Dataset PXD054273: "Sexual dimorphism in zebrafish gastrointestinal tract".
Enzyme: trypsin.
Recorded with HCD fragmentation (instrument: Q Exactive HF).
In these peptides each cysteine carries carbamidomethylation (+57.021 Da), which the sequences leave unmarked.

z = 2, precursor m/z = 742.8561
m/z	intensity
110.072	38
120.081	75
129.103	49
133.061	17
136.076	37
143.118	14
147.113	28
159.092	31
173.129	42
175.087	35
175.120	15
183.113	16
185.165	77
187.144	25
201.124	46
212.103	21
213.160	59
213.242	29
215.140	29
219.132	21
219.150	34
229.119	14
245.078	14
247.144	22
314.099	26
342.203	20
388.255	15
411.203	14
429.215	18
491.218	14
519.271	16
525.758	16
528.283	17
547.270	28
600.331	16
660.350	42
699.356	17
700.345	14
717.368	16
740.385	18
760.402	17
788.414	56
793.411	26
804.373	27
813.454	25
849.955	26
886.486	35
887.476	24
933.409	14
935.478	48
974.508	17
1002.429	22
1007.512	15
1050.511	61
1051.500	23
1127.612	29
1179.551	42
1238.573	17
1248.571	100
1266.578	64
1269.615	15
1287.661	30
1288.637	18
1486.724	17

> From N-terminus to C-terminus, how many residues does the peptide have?
Length: 13 residues.

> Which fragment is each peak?
- 1248.571: b11-H2O
- 120.081: imm F
- 1266.578: b11
- 1050.511: b9
- 788.414: b7
- 935.478: b8
- 201.124: y2-H2O
- 1179.551: b10
- 660.350: b5
- 110.072: imm H
- 136.076: imm Y
- 219.150: a2
- 547.270: b4
- 247.144: b2
- 219.132: y2
- 1238.573: y11
- 699.356: b6-H2O
- 717.368: b6
- 519.271: a4
- 525.758: b9(2+)
- 245.078: int DE

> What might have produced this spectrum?
VFYHLGAFDESLS
Certainty: 99%

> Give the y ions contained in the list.
y2 and y11.

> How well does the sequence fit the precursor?
Against the calculated m/z of 742.8564, the error is -0.5 ppm.

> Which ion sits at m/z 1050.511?
m/z 1050.511 corresponds to b9, i.e. the first 9 residues (VFYHLGAFD), charge 1+.

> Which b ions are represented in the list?
b2, b4, b5, b6, b7, b8, b9, b10 and b11.